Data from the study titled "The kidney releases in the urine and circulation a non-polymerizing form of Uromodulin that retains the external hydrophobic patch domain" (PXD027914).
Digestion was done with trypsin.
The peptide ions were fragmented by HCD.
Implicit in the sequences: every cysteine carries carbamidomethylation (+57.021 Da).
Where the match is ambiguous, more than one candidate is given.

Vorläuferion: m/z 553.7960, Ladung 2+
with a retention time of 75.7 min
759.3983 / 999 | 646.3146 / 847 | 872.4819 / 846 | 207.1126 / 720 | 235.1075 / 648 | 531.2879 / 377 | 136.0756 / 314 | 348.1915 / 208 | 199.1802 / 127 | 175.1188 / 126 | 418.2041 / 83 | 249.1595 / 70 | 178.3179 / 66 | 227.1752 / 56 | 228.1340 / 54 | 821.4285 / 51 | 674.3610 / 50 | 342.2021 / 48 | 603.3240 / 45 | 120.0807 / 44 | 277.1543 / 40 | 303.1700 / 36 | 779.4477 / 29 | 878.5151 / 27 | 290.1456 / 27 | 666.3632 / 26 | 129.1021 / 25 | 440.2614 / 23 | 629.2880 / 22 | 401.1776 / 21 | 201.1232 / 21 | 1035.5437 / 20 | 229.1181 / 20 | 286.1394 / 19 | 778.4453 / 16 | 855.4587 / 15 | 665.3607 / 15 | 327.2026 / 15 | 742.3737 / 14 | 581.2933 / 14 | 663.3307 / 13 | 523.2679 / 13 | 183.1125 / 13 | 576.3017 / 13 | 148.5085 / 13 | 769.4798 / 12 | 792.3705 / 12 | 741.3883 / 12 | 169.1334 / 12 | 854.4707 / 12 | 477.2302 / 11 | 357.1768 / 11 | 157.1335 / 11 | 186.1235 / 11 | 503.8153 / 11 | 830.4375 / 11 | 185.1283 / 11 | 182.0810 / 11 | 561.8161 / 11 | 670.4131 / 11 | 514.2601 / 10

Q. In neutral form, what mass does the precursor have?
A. Neutral mass = 2 × (m/z − 1.00728) = 1105.577 Da.

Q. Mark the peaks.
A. 136.0756 = immonium Y; 175.1188 = y1; 199.1802 = internal-LL-CO; 201.1232 = internal-LD-CO; 207.1126 = a2; 227.1752 = internal-LL; 229.1181 = internal-LD; 235.1075 = b2; 249.1595 = internal-YL-CO; 277.1543 = internal-YL; 290.1456 = y2; 342.2021 = internal-LLD; 348.1915 = b3; 357.1768 = internal-DLQ; 401.1776 = y3-NH3; 418.2041 = y3; 514.2601 = y4-NH3; 531.2879 = y4; 576.3017 = b5; 629.2880 = y5-NH3; 646.3146 = y5; 741.3883 = y6-H2O; 742.3737 = y6-NH3; 759.3983 = y6; 854.4707 = y7-H2O; 855.4587 = y7-NH3; 872.4819 = y7; 1035.5437 = y8

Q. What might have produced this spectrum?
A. {"AYLLDLQDR": "99%"}

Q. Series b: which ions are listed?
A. b2, b3 and b5.

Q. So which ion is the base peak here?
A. Ion: y6. m/z: 759.3983. Corresponds to the last 6 residues (LDLQDR), charge 1+.